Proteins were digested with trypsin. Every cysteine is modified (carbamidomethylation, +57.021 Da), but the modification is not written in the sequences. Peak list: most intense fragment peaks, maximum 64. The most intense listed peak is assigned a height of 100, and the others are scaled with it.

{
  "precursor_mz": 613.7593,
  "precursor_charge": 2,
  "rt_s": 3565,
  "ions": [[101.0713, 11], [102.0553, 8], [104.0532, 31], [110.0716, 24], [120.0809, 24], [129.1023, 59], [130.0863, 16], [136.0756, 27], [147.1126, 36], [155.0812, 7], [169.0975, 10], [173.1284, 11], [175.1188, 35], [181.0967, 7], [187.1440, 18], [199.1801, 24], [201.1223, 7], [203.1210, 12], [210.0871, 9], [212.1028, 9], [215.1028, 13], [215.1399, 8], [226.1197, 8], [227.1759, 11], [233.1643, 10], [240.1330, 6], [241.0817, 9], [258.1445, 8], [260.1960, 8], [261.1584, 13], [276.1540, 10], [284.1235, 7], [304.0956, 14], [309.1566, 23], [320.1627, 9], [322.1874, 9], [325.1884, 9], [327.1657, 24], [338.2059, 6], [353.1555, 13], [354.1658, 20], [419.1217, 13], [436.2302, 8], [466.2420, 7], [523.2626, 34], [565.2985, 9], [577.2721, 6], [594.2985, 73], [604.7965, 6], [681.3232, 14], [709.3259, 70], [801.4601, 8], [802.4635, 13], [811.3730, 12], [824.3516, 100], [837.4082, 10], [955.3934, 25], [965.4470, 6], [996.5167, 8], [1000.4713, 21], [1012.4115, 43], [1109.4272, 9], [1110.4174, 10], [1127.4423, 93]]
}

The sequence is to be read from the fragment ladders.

The precursor at m/z 613.7593, charge 2+, has a neutral mass of 1225.504 Da.

Reading from the C-terminal end, the y series starts at water plus a proton (19.018):
y1 175.1188: +156.1010 = R
y2 322.1874: +147.0686 = F
y3 436.2302: +114.0428 = N
y4 523.2626: +87.0324 = S
y5 594.2985: +71.0359 = A
y6 709.3259: +115.0274 = D
y7 824.3516: +115.0257 = D
y8 955.3934: +131.0418 = M
y9 1012.4115: +57.0181 = G
y10 1127.4423: +115.0308 = a gap consistent with D
Delta (MH+ - last y): 99.07 = V

These singly charged ions give only part of the sequence: V<115.0308>GMDDASNFR.

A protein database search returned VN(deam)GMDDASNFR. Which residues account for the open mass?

Gap 115.0308 -> N(deam) (115.027)
The peptide's calculated mass is 1225.503 Da.

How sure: 99%
Peaks accounted for: {"M immonium": 104.0532, "F immonium": 120.0809, "y1": 175.1188, "b2": 215.1028, "int N(deam)GM": 304.0956, "y2": 322.1874, "int N(deam)GMD": 419.1217, "y3": 436.2302, "y4": 523.2626, "y5-17": 577.2721, "y5": 594.2985, "y6": 709.3259, "y7": 824.3516, "y8": 955.3934, "y9": 1012.4115, "y10-18": 1109.4272, "y10-17": 1110.4174, "y10": 1127.4423}